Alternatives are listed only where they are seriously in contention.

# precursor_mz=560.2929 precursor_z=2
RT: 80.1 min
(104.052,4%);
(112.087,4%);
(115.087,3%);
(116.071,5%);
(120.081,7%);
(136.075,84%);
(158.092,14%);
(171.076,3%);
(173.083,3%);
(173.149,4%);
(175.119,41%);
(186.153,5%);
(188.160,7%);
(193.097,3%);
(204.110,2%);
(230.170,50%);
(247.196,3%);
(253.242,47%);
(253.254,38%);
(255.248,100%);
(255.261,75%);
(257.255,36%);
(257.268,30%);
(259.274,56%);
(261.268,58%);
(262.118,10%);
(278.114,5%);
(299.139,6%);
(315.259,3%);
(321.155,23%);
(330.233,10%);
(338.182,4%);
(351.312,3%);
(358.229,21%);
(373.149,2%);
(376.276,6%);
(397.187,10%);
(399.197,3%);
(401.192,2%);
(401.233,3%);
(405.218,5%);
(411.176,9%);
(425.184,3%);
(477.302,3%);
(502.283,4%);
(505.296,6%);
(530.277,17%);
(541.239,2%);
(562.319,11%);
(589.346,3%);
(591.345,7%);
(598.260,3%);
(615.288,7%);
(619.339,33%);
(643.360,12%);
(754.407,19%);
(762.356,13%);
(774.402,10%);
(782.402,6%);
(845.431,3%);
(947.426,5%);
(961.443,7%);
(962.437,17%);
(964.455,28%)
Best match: (+229.16)-QFGGYYR
Assignment confidence: secure
Alternatives: none
Formula: C50[13C]4H75N12[15N]O13
Theoretical neutral mass: 1118.5712 Da
Explained intensity: 38%
Cleavages seen: 6 of 6
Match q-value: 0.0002
Neutral mass: 1118.571 Da
Peak assignments: immonium R-17 = 112.09 | immonium F = 120.08 | immonium Y = 136.08 | y(1)-17 = 158.09 | y(1) = 175.12 | whole tag = 230.17 | int FGG = 262.12 | int GGY = 278.11 | y(2)-17 = 321.16 | a(1) = 330.23 | y(2) = 338.18 | b(1) = 358.23 | int FGGY = 425.18 | a(2) = 477.30 | b(2) = 505.30 | y(4)-17 = 541.24 | b(3) = 562.32 | a(4) = 591.35 | y(5)-17 = 598.26 | y(5) = 615.29 | b(4) = 619.34 | a(5) = 754.41 | y(6) = 762.36 | b(5) = 782.40

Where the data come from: The sample is from Mytilus galloprovincialis. Sample conditions: material: oocytes; multiplexed conditions: seawater control, DMSO 1.5 M, ethylene glycol 1.5 M, each cryoprotectant with flash freezing or monitored slow freezing; fraction: 3. Protein digestion was performed with trypsin. Data acquired on LTQ Orbitrap Elite.